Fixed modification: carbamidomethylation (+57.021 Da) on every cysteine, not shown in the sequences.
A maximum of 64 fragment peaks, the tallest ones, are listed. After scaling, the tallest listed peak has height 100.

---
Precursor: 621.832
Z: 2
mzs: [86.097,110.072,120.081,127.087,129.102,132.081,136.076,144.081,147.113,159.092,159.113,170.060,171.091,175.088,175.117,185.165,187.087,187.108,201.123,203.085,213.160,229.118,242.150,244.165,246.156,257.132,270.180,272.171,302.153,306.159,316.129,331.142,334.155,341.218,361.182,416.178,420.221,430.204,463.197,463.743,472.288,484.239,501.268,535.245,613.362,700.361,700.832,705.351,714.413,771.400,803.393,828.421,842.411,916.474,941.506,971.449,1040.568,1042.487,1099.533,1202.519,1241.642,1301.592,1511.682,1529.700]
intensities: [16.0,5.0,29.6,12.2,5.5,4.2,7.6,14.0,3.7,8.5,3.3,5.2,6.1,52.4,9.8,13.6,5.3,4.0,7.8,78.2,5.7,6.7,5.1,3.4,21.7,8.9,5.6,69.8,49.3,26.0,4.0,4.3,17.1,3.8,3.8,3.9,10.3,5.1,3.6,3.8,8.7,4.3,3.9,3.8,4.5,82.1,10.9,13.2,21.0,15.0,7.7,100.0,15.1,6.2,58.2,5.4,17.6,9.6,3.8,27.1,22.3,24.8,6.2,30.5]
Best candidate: AMVLGAPLEDAR
Match probability: 0.99
Could also be: none close
Cleavages seen: 8 of 11; From protein: SH3 domain-containing protein 2 (SH3P2, Q8VWF1); Residues: 139-150; Organism: Arabidopsis thaliana; Precursor neutral mass: 1241.649 Da; Residues the ladder does not order: A1-M2, P7-E9
Fragment matches: y(1)+ at 175.117 | y(2)+ at 246.156 | y(3)+ at 361.182 | y(6)+ at 700.361 | y(7)+ at 771.400 | y(8)+ at 828.421 | y(9)+ at 941.506 | y(10)+ at 1040.568 | b(2)+ at 203.085 | b(3)+ at 302.153 | a(2)+ at 175.088 | internal-VL-CO at 185.165 | internal-VL at 213.160 | internal-LGA at 242.150 | internal-VLG at 270.180 | internal-VLGA at 341.218 | imm(L/I) at 86.097

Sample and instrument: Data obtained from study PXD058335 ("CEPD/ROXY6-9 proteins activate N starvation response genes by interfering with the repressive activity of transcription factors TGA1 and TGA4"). Source organism: Arabidopsis thaliana. Experimental condition: strain: Col-0; material: root; treatment: biotin 150 µM, 1 h; extract: streptavidin pull-down of biotinylated proteins. The digesting enzyme was trypsin. Instrument: Q Exactive HF. Peaks come from MaxQuant's processed lists, in which most multiply charged fragments are given as 1+.